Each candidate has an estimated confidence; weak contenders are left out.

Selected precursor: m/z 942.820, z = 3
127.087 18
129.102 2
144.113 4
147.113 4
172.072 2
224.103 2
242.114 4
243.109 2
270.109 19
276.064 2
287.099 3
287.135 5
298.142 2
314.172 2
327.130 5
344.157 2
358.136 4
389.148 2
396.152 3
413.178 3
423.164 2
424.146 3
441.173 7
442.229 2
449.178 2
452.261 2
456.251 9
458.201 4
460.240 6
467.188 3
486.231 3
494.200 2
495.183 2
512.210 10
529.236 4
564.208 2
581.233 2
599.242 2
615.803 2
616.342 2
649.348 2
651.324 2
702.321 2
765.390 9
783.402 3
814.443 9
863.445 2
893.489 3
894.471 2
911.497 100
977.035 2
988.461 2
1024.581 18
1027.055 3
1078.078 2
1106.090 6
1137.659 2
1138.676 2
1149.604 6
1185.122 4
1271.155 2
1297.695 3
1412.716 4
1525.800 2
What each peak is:
- y8, 911.497
- b2-NH3, 270.109
- y9, 1024.581
- b5-NH3, 512.210
- y8(2+), 456.251
- y7, 814.443
- b4-NH3, 441.173
- y21(2+), 1149.604
- y20(2+), 1106.090
- y4, 460.240
- b3-NH3, 327.130
- b2, 287.135
- y22(2+), 1185.122
- a1, 144.113
- internal DGNA, 358.136
- y12, 1412.716
- b4, 458.201
- b5, 529.236
- y1, 147.113
- y11, 1297.695
- y8-H2O, 893.489
- internal DGN, 287.099
- y18(2+), 1027.055
- internal LDC[+57.0215], 389.148
- b6-NH3, 599.242
- y10, 1137.659
- y1-H2O, 129.102
- y5, 616.342
- b3, 344.157
- b12(2+), 615.803
- b13(2+), 651.324
- internal LEA, 314.172
- internal PPTR, 452.261
- internal GNA, 243.109
- y11(2+), 649.348
- b10, 988.461
- y13, 1525.800
- internal GN, 172.072
- y15(2+), 863.445
- y8-NH3, 894.471
- y4-H2O, 442.229
- internal DC[+57.0215], 276.064
Ranking:
#1 [+43.0058]-KDGNASGTTLLEALDC[+57.0215]ILPPTRPTDK (confidence 0.99)
Modifications: carbamylation on the N-terminus and carbamidomethylation on C16 | Chemical formula: C119H200N34O43S | Explained intensity: 79% | Cleavages seen: 19 of 25 | Measured neutral mass: 2825.438 Da | Residues whose order the peaks leave open: K1-D2, G7-T8, T9-L10, P20-T21, P23-D25

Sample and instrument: The material is from Homo sapiens. Recorded for this sample: clinical group: histologically normal; time: adult; material: CD4+ T cells; extract: SDS-PAGE gel protein fractionation; method: gel fractionation, LTQ Orbitrap Velos; fraction: 21. The enzyme used for digestion was trypsin. Fragmented using HCD.